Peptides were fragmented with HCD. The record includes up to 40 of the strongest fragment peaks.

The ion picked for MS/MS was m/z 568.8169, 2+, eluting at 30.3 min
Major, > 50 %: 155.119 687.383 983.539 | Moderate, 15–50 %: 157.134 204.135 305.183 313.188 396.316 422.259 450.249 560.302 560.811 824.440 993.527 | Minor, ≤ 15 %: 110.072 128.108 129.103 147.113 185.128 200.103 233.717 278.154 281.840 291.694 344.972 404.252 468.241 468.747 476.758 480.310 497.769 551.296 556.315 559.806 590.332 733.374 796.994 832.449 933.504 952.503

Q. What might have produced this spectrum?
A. {"ALQHPWVTGK": 0.99}

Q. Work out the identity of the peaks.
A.
110.072  Imm-H
129.103  y1-H2O
147.113  y1
157.134  a2
185.128  b2
204.135  y2
305.183  y3
313.188  b3
404.252  y4
450.249  b4
468.241  y8-NH3++
468.747  y8-NH3++ iso1
476.758  y8++
559.806  prec-H2O++
560.302  prec-NH3++
590.332  y5
687.383  y6
733.374  b6
824.440  y7
832.449  b7
933.504  b8
952.503  y8

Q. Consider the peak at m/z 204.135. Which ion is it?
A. m/z 204.135 is y2: the last 2 residues (GK), charge 1+.

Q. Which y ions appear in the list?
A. y1, y2, y3, y4, y5, y6, y7 and y8.

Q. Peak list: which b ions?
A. b2, b3, b4, b6, b7 and b8.